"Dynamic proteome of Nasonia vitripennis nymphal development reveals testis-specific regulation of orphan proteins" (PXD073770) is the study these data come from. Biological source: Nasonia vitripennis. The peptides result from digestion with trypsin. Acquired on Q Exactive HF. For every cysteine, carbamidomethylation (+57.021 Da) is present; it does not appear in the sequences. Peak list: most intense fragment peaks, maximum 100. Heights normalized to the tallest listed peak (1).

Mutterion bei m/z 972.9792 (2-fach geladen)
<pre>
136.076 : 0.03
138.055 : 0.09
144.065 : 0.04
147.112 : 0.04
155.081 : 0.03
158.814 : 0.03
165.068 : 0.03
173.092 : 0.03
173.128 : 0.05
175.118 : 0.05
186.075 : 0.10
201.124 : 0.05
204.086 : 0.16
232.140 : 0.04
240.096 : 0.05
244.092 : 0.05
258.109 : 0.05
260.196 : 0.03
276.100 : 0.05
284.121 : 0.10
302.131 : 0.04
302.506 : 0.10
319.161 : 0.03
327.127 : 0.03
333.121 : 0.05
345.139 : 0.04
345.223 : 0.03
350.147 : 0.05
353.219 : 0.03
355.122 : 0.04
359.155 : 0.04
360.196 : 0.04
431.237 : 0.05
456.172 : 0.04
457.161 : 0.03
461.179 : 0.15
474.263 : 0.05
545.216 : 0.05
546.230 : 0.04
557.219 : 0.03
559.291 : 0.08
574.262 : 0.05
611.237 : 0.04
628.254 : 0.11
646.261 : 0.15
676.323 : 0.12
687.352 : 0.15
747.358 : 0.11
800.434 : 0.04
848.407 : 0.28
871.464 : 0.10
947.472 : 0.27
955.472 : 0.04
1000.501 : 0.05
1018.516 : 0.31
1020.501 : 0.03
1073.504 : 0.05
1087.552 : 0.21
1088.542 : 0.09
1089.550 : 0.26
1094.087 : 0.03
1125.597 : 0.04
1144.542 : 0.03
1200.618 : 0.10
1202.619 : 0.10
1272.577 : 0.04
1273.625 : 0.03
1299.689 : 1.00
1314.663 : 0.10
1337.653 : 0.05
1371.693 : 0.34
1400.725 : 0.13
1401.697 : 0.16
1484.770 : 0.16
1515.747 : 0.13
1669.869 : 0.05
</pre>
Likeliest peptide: M[Oxidation]QGQIGNLSEALQQAQGR [very high, 99%]
Calculated monoisotopic mass: 1943.9483 Da
Precursor error: -2.3 ppm
Explained intensity: 26%
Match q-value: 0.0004
Organism: Nasonia vitripennis
Measured neutral mass: 1943.944 Da
Stretches of unproven order: M1-Q2
Labelled peaks:
1371.693 → y(13)
1087.552 → y(10)
1484.770 → y(14)
461.179 → b(4)
687.352 → y(6)
871.464 → y(8)
1314.663 → y(12)
1200.618 → y(11)
559.291 → y(5)
175.118 → y(1)
431.237 → y(4)
1000.501 → y(9)
276.100 → b(2)
1669.869 → y(16)
574.262 → b(5)
333.121 → b(3)
360.196 → y(3)
800.434 → y(7)
232.140 → y(2)
Likely interfering peptide: ATEQDTPLAAVTASDEGIR/2 at m/z 972.98, with b(2) 173.092, b(3) 302.131, y(3) 345.223, y(4) 474.263, b(5) 545.216, b(6) 646.261, y(6) 676.323, y(7) 747.358, y(8) 848.407, y(9) 947.472, y(10) 1018.516, y(11) 1089.550, y(13) 1299.689, y(14) 1400.725